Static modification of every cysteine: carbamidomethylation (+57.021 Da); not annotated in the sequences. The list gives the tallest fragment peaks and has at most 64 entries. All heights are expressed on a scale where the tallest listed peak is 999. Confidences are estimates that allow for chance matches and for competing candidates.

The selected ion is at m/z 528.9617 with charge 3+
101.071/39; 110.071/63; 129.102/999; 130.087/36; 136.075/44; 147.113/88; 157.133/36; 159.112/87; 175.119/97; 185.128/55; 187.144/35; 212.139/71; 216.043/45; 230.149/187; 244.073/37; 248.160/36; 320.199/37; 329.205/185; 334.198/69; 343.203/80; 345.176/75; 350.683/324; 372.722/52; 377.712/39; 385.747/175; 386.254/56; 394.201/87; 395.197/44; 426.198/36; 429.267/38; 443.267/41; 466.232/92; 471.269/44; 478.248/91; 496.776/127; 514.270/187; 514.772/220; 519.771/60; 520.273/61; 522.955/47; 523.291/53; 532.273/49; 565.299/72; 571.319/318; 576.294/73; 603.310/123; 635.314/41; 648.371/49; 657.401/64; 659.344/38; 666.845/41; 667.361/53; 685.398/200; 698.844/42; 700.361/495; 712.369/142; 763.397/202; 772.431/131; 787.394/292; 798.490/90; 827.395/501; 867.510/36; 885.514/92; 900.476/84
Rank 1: RKGETLLSPAEQQK
Posterior probability: 0.99
Mods: none | Theoretical neutral mass: 1583.8631 Da | Bond coverage: 7 of 13 | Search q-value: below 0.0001 | Neutral mass: 1583.863 Da
Fragment ions:
imm Q: 101.071
y1-H2O: 129.102
y1-NH3: 130.087
y1: 147.113
b6-H2O 2+: 334.198
b6 2+: 343.203
y6 2+: 350.683
y7 2+: 394.201
int. PAEQ: 426.198
b8 2+: 443.267
b4: 471.269
precursor-H2O 3+: 522.955
precursor-NH3 3+: 523.291
y4: 532.273
y5: 603.310
a6: 657.401
b6: 685.398
y6: 700.361
y7: 787.394
b7: 798.490
b8-H2O: 867.510
b8: 885.514
y8: 900.476
Further peaks fit a co-eluting peptide: TKDFVAM(+15.99)TK (2+, m/z 528.77): b2 230.149, y2 248.160, b3 345.176, y3 395.197, y4 466.232, y5 565.299, y6 712.369, y7 827.395

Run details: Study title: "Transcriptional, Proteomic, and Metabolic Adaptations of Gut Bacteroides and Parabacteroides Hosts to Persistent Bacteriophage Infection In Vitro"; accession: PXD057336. Protease: trypsin. The spectra come from Orbitrap Exploris 480, and fragmentation was by HCD.